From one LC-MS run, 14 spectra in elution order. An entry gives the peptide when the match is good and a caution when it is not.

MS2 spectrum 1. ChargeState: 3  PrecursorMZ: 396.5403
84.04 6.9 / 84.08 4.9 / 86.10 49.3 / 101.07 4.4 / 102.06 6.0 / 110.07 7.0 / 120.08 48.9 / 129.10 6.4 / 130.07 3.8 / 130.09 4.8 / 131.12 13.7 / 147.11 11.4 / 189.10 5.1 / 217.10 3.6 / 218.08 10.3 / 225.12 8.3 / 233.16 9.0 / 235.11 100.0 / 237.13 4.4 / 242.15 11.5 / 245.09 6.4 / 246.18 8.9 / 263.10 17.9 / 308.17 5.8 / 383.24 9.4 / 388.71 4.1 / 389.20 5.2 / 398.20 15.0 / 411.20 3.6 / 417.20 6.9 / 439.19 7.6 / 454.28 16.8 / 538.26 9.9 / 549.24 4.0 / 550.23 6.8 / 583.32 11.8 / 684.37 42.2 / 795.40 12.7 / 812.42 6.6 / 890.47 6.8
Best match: N[Deamidated]FLQTEAHVK, 98%
Modifications: deamidation on N1
Residues the ladder does not order: N1-F2
Assigned peaks: 235.11 is a2, 86.10 is imm(L/I), 120.08 is imm(F), 684.37 is y6, 263.10 is b2, 454.28 is y4, 398.20 is y7-NH3++, 795.40 is y7-NH3, 583.32 is y5, 242.15 is int. LQ, 147.11 is y1, 383.24 is y3, 246.18 is y2, 439.19 is int. TEAH, 110.07 is imm(H), 84.04 is imm(E-H2O), 812.42 is y7, 245.09 is b2-H2O, 129.10 is y1-H2O, 102.06 is imm(E), 308.17 is int. AHV, 84.08 is imm(K-NH3), 130.09 is y1-NH3, 101.07 is imm(Q), 237.13 is int. HV

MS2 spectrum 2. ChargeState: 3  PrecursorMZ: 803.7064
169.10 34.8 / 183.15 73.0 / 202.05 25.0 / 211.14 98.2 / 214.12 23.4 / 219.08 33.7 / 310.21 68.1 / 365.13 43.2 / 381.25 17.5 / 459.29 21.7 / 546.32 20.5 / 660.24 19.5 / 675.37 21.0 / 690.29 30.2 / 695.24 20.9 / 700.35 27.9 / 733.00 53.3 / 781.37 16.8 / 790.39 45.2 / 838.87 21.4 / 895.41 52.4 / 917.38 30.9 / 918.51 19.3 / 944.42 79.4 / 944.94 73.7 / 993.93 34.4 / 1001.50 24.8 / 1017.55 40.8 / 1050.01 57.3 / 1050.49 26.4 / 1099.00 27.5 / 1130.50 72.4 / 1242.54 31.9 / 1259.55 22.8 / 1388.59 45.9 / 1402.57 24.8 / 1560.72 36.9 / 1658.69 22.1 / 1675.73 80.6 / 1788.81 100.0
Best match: FRPDQRAM[Oxidation]EEGEYDFAATEK as its M+3 isotope, 40%
Assigned peaks: 944.42 is y8, 1130.50 is y10, 1388.59 is y12, 1259.55 is y11, 781.37 is y7

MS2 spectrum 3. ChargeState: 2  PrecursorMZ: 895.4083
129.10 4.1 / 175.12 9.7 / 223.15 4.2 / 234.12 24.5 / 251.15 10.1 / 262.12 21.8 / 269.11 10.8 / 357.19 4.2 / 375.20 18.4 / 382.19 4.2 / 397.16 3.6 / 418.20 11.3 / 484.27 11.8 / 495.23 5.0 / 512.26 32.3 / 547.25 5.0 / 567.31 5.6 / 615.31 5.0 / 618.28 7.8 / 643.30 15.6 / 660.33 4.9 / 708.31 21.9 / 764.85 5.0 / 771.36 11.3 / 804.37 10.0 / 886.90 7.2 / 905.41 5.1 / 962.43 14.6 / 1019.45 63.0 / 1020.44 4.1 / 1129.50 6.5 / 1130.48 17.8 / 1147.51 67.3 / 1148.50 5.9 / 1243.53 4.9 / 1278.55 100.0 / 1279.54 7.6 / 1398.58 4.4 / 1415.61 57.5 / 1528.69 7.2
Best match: unassigned

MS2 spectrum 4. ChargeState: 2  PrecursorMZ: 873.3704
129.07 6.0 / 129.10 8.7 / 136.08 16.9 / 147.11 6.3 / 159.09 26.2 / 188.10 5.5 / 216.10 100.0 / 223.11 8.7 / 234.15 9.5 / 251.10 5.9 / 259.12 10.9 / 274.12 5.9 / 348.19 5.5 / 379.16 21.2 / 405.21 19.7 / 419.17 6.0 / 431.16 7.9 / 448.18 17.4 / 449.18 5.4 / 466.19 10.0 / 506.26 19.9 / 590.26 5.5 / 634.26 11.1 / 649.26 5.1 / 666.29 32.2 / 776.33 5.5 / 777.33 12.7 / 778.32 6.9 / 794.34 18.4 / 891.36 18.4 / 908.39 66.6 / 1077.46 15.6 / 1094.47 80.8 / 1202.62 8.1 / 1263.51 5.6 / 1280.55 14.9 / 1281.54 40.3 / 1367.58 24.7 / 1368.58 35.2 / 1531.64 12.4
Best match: TNYSWWNQC[Carbamidomethyl]TGNSK, 99%
Modifications: carbamidomethylation on C9
Cleavage: one end was not made by the enzyme
Residues the ladder does not order: T1-N2
Assigned peaks: 216.10 is b2, 1094.47 is y9, 908.39 is y8, 1368.58 is y11 isotope, 666.29 is y6, 159.09 is imm(W), 1367.58 is y11, 379.16 is b3, 506.26 is y5, 405.21 is y4, 794.34 is y7, 891.36 is y8-NH3, 448.18 is b4-H2O, 136.08 is imm(Y), 1280.55 is y10, 634.26 is b5-H2O, 466.19 is b4, 234.15 is y2, 223.11 is int. YS-CO, 129.10 is y1-H2O, 147.11 is y1, 274.12 is int. SW, 251.10 is int. YS, 188.10 is a2, 348.19 is y3, 776.33 is y7-H2O, 649.26 is y6-NH3

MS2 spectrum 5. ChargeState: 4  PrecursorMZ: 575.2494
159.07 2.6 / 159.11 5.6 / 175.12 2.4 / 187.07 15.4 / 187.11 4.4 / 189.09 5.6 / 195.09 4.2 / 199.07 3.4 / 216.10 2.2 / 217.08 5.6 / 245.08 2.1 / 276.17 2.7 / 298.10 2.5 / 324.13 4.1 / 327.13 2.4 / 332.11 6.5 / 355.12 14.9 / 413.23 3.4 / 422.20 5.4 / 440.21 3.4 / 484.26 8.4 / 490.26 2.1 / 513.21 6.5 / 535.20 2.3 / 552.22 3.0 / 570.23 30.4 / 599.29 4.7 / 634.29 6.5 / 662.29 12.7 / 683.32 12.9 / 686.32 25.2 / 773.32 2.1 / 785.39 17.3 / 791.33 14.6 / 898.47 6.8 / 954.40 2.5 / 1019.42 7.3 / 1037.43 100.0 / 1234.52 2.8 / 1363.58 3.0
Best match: VSEDAATNFGC[Glutathione]IVSDAHTR, 85%
Modifications: glutathionylation on C11
Residues the ladder does not order: V1-S2, E3-F9, G10-C11
Assigned peaks: 686.32 is y6, 785.39 is y7, 484.26 is y4, 898.47 is y8, 332.11 is int. SED, 159.11 is a2, 599.29 is y5, 187.11 is b2, 324.13 is int. DAH, 413.23 is y3, 1363.58 is y10, 276.17 is y2, 175.12 is y1

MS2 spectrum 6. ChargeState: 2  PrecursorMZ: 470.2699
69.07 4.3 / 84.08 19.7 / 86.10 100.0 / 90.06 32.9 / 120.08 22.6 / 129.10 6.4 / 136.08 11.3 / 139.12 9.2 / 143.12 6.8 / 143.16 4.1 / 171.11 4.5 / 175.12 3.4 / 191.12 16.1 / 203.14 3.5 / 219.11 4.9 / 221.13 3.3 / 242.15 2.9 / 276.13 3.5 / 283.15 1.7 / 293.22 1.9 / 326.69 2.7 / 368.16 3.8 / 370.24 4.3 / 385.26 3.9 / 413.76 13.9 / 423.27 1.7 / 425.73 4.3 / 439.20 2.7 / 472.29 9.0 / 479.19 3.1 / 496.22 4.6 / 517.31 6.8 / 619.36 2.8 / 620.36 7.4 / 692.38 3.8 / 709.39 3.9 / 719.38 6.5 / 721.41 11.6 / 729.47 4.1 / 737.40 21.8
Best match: KLQFYGIA, 95%
Modifications: none
Cleavage: one end was not made by the enzyme
Residues the ladder does not order: K1-Q3, Y5-G6
Assigned peaks: 86.10 is imm(L/I), 90.06 is y1, 120.08 is imm(F), 737.40 is b6, 84.08 is imm(K-NH3), 136.08 is imm(Y), 517.31 is b4, 143.12 is int. GI-CO, 719.38 is b6-H2O, 496.22 is int. QFYG, 171.11 is int. GI, 370.24 is b3, 368.16 is int. FYG, 203.14 is y2, 276.13 is int. QF, 242.15 is y3-H2O, 439.20 is int. QFY

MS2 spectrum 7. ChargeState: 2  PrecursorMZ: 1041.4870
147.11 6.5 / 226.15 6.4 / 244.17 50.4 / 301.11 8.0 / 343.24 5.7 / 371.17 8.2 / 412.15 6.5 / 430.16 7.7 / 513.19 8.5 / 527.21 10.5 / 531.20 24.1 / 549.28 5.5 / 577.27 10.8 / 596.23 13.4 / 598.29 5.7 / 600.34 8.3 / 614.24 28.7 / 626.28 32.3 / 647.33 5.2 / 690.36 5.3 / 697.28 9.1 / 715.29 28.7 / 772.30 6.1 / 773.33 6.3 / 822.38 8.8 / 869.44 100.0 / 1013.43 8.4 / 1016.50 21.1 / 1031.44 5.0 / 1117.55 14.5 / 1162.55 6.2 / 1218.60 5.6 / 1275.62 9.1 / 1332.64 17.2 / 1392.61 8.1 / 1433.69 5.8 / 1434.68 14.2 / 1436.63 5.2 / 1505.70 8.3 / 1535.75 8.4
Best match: AN[Ammonia-loss]GTLHLDDGESLETGENVK, 35%
Assigned peaks: 577.27 is b6, 1505.70 is y14, 1392.61 is y13, 147.11 is y1, 1162.55 is y11, 549.28 is a6, 690.36 is b7, 647.33 is y6

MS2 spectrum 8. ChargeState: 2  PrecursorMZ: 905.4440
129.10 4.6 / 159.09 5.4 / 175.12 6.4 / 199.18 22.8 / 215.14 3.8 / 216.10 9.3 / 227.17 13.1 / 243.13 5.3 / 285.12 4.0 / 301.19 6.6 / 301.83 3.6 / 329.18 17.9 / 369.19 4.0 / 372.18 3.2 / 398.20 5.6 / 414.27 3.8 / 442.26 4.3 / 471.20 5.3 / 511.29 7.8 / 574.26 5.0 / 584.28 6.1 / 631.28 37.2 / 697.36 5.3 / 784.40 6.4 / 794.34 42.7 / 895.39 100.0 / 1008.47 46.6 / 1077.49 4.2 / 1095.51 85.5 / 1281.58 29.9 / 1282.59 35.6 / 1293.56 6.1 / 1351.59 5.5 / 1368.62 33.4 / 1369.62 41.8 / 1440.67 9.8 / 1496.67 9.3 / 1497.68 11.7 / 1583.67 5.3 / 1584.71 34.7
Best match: LLSGASWSITYGD[Dehydrated]GSASR, 60% or LLSGASWSITYGDGS[Dehydrated]ASR, 15% or LLSGASWSITYGDGSAS[Dehydrated]R, 10%
Assigned peaks, assuming the first: 895.39 is y9, 1095.51 is y11, 1008.47 is y10, 794.34 is y8, 1369.62 is y13 isotope, 631.28 is y7, 1282.59 is y12 isotope, 1368.62 is y13, 1281.58 is y12, 199.18 is a2, 329.18 is int. LSGA, 227.17 is b2, 1497.68 is y15 isotope, 1496.67 is y15, 216.10 is int. SGA, 511.29 is b6-H2O, 175.12 is y1, 784.40 is b8-H2O, 1351.59 is y13-NH3, 159.09 is imm(W), 697.36 is b7-H2O, 574.26 is y6, 442.26 is b5, 1077.49 is y11-H2O, 414.27 is a5, 215.14 is int. IT

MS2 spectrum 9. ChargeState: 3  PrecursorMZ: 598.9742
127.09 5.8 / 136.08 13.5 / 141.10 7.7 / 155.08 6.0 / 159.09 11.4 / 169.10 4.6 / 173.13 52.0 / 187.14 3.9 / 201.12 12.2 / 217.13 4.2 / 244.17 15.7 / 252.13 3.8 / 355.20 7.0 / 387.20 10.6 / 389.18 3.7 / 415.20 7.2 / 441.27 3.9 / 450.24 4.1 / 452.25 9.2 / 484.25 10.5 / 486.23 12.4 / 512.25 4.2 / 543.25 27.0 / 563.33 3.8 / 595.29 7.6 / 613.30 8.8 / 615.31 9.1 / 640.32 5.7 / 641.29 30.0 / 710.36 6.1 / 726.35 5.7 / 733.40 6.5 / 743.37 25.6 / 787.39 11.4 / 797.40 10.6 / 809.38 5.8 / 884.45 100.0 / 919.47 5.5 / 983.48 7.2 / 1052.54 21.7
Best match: SIGPPYQPAPFD[Dehydrated]GLEPK, 45% or SIGPPYQPAPFDGLE[Dehydrated]PK, 45%
Assigned peaks, assuming the first: 884.45 is y8, 173.13 is a2, 641.29 is int. PFD[Dehydrated]GLE, 743.37 is b7, 1052.54 is y10, 244.17 is y2, 136.08 is imm(Y), 486.23 is int. PPYQ, 201.12 is b2, 787.39 is y7, 452.25 is b5, 141.10 is int. PA-CO, 415.20 is int. GPPY, 355.20 is b4, 155.08 is int. GP, 127.09 is int. GP-CO, 169.10 is int. PA, 512.25 is int. PFD[Dehydrated]GL, 252.13 is int. GPP, 389.18 is int. PYQ

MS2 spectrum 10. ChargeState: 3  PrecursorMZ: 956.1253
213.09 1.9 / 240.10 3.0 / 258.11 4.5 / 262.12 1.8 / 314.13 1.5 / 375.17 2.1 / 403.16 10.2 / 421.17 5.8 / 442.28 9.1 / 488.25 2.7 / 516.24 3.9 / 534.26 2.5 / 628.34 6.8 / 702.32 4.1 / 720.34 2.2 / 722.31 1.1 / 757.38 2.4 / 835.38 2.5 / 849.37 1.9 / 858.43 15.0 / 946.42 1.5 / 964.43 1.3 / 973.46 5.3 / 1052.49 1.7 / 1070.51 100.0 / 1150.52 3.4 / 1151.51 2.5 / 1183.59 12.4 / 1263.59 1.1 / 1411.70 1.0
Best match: EQYIWESSAGGTFNIIPDTEGEPLGR, 99%
Modifications: none
Cleavage: one end was not made by the enzyme
Residues the ladder does not order: E1-Q2, S7-G10, G11-I15, G21-E22, P23-R26
Assigned peaks: 1070.51 is y10, 858.43 is y8, 1183.59 is y11, 403.16 is b3-H2O, 442.28 is y4, 628.34 is y6, 421.17 is b3, 973.46 is y9, 258.11 is b2, 702.32 is b5-H2O, 516.24 is b4-H2O, 240.10 is b2-H2O, 534.26 is b4, 1151.51 is b10, 757.38 is y7, 720.34 is b5, 849.37 is b6, 213.09 is int. PD, 262.12 is int. FN, 1052.49 is y10-H2O, 314.13 is int. PDT

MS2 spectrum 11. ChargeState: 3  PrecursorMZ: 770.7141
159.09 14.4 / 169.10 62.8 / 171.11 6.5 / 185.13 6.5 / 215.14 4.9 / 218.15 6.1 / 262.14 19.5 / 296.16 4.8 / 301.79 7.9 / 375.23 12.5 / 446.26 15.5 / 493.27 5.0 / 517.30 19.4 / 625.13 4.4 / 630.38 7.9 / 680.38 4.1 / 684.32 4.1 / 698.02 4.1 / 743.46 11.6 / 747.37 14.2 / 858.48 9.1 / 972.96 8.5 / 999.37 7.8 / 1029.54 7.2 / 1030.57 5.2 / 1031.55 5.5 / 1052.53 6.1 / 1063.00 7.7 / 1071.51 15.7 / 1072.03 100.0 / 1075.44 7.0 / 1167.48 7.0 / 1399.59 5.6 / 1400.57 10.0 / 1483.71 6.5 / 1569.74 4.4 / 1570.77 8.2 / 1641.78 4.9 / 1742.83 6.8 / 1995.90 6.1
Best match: APPTTTTASSDDLATDILAALDK, carrying a sodium ion in place of a proton (+21.982 Da) at an undetermined site, 90%
Assigned peaks: 169.10 is b2, 262.14 is y2, 517.30 is y5, 1071.51 is y21++, 446.26 is y4, 375.23 is y3, 743.46 is y7, 858.48 is y8, 630.38 is y6, 1063.00 is y21-NH3++, 1167.48 is b12, 185.13 is int. LA, 1030.57 is y10, 296.16 is int. PPT, 1569.74 is y15

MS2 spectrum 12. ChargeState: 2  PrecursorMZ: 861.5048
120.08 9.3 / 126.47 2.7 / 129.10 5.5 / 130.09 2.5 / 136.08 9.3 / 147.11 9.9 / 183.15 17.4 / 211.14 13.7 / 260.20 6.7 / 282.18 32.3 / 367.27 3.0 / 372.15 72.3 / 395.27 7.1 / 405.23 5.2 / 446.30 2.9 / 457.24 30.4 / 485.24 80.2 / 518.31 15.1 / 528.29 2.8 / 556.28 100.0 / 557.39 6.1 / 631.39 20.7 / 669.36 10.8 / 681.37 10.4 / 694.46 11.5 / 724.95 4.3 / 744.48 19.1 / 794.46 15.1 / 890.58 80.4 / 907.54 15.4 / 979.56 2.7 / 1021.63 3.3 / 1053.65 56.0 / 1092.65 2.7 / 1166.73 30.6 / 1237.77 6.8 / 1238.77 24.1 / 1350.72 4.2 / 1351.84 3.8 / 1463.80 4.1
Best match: [Glu->pyro-Glu]-EYPLALYPVHALLLK, 75%
Assigned peaks: 556.28 is b5, 890.58 is y8, 485.24 is b4, 372.15 is b3, 1053.65 is y9, 282.18 is int. PLA, 1166.73 is y10, 457.24 is a4, 631.39 is int. PVHALL, 183.15 is int. PL-CO, 518.31 is int. PVHAL, 211.14 is int. PL, 694.46 is y6, 669.36 is b6, 147.11 is y1, 136.08 is imm(Y), 395.27 is int. PLAL, 1237.77 is y11, 260.20 is y2, 129.10 is y1-H2O, 405.23 is int. PVHA, 528.29 is a5, 130.09 is y1-NH3

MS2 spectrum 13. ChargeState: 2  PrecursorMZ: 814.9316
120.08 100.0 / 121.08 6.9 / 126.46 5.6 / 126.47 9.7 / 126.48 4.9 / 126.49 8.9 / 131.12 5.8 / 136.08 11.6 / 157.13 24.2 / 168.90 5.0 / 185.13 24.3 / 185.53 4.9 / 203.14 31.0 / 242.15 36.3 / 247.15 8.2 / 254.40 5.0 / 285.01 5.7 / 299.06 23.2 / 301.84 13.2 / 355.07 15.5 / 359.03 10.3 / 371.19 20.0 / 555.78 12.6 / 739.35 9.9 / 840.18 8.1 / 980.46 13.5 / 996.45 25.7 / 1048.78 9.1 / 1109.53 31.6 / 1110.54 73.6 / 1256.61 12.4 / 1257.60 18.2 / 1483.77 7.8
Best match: LQEPDALDNIFVAIA, 90%
Modifications: none
Cleavage: one end was not made by the enzyme
Residues the ladder does not order: L1-Q2, P4-N9, V12-A13, I14-A15
Assigned peaks: 120.08 is imm(F), 242.15 is b2, 1109.53 is b10, 203.14 is y2, 996.45 is b9, 185.13 is y2-H2O, 371.19 is b3, 1256.61 is b11, 247.15 is int. FV

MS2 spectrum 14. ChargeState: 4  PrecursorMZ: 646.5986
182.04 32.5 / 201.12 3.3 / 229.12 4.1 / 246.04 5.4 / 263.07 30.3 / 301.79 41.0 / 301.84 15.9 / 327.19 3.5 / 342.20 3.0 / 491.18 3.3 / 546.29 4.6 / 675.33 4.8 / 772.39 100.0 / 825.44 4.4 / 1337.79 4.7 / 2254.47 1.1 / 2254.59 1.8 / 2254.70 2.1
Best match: DM[Oxidation]LDLAVAIIHTFAALVPEENKR as its M+1 isotope, 60%
Assigned peaks: 772.39 is y6, 263.07 is b2, 675.33 is y5, 546.29 is y4, 229.12 is int. LD, 491.18 is b4, 201.12 is int. LD-CO, 342.20 is int. LDL

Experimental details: Sampled organism(s): Sordaria macrospora. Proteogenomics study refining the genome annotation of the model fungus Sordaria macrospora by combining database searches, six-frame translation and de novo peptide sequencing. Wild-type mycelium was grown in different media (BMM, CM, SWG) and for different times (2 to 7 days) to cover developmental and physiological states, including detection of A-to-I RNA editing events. Proteolysis was carried out with trypsin.